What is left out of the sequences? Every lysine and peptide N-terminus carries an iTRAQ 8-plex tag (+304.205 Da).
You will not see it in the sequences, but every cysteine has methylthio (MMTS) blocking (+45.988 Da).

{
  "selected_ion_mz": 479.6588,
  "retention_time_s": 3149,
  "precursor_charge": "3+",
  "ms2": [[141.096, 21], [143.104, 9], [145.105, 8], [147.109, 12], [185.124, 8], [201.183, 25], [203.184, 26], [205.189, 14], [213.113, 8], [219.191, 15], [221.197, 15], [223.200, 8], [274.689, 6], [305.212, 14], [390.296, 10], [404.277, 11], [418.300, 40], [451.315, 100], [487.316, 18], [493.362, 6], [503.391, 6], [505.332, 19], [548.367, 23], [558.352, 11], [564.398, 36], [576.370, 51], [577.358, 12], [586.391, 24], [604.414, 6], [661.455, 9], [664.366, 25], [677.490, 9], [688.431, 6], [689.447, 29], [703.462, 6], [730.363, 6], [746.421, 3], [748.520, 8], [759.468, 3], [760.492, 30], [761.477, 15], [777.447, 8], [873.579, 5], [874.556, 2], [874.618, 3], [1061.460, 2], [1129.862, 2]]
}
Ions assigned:
y1 +K: 451.315
y2 +L: 564.398
y3 +L: 677.490
y4 +A: 748.520
b1 +I: 418.300
b2 +S: 505.332
b3 +A: 576.370
b4 +L: 689.447
b5 +A: 760.492
b6 +L: 873.579
b2-18: 487.316
b3-18: 558.352
a1: 390.296
a3: 548.367
a4: 661.455
cleaved tag: 305.212
Potential peptides: {"ISALALLK": "very strong"}
Theoretical neutral mass: 1435.9588 Da | Precursor mass error: -2.9 ppm | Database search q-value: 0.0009 | From protein: COP9 signalosome complex subunit 5 (COPS5, Q92905) | Stretches of unproven order: none

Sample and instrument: The biological material was derived from Homo sapiens. Sample details: strain: Calu-3; material: cells. Protease used: trypsin. Instrument used: TripleTOF 5600.